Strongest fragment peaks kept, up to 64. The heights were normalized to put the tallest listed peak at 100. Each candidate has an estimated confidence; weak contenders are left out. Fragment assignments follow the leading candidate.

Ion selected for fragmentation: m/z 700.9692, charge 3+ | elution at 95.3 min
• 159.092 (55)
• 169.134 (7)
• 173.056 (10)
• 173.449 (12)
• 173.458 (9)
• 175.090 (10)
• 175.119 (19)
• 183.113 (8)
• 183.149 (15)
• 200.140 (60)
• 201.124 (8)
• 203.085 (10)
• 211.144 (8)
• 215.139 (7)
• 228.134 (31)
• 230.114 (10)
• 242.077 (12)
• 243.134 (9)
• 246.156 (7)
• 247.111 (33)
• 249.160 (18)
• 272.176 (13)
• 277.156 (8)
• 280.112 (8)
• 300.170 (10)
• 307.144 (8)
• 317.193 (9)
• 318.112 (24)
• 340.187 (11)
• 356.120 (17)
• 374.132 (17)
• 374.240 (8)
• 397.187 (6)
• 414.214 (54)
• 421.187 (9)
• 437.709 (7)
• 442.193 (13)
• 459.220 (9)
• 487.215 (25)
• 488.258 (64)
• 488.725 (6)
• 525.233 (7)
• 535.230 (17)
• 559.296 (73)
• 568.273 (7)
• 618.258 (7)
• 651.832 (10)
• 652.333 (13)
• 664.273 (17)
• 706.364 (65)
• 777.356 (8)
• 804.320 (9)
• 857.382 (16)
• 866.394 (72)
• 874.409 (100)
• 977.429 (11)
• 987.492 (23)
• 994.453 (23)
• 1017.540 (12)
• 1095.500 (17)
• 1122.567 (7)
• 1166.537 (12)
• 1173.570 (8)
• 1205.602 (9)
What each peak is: 173.056 = b(2), 175.090 = int. MA-28, 175.119 = y(1), 200.140 = int. NI-28, 203.085 = int. MA, 228.134 = int. NI, 230.114 = int. TQ, 242.077 = b(3)-18, 246.156 = y(2), 300.170 = y(3)-17, 317.193 = y(3), 318.112 = int. MAD, 356.120 = b(4)-18, 374.132 = b(4), 414.214 = y(4)-17, 459.220 = a(5), 487.215 = b(5), 488.258 = y(5), 559.296 = y(6), 618.258 = b(6), 706.364 = y(7), 804.320 = b(8), 866.394 = y(8), 977.429 = y(9)-17, 994.453 = y(9), 1095.500 = y(10), 1166.537 = y(11)
Proposed sequence: DGSNIMADMATQC[+57.0215]FAGNAAR
Estimated confidence: near certain
PTMs: carbamidomethylation on C13; Molecular formula: C83H133N27O31S3; Intensity explained: 56%; Cleavages seen: 15 of 19; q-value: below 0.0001; Source protein: Urocanate hydratase (hutU, D5RDU2); Protein positions: 560-579; Protein's organism: Fusobacterium nucleatum; Residues whose order the peaks leave open: D1-G2, S3-N4, A7-D8, G16-N17

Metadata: Taxonomy: Fusobacterium nucleatum subsp. nucleatum ATCC 23726. Recorded for this sample: strain: ATCC 23726; material: cells; genome: NZ_CP028109.1. The digesting enzyme was trypsin. Fragmentation by HCD; spectra measured on Orbitrap Fusion.